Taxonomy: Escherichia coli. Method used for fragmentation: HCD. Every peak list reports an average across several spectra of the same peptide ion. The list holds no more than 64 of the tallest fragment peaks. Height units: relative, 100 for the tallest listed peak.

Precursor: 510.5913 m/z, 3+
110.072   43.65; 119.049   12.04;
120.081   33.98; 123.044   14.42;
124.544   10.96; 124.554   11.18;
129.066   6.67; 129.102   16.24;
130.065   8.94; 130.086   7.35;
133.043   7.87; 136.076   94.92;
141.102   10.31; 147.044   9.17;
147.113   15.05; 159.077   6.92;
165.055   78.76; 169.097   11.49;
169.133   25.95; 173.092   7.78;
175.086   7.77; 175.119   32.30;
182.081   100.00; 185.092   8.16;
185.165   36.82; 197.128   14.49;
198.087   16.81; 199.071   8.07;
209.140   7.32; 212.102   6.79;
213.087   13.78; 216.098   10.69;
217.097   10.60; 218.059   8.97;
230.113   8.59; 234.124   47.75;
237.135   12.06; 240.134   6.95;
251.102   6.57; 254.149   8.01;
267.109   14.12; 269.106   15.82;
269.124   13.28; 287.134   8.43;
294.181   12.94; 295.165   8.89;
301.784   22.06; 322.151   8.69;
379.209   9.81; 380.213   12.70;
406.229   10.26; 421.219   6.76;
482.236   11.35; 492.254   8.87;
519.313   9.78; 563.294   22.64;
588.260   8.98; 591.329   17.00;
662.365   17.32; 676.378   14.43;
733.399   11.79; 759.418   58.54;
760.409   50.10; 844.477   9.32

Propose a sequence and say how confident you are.
SPHVAALGSEAGGTLY [99%]

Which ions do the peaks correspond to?
y1 = 182.081, Y immonium = 136.076, H immonium = 110.072, b6 = 563.294, internal-GGT-H2O = 198.087, b7 = 676.378, b8 = 733.399, internal-GGT = 216.098, internal-HVAA = 379.209, y2 = 295.165, b5 = 492.254, b3 = 322.151, internal-AGGT = 287.134, b2 = 185.092, b4 = 421.219

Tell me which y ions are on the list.
y1 and y2.

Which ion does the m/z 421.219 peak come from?
The identity of the m/z 421.219 peak is b4: the first 4 residues (SPHV), charge 1+.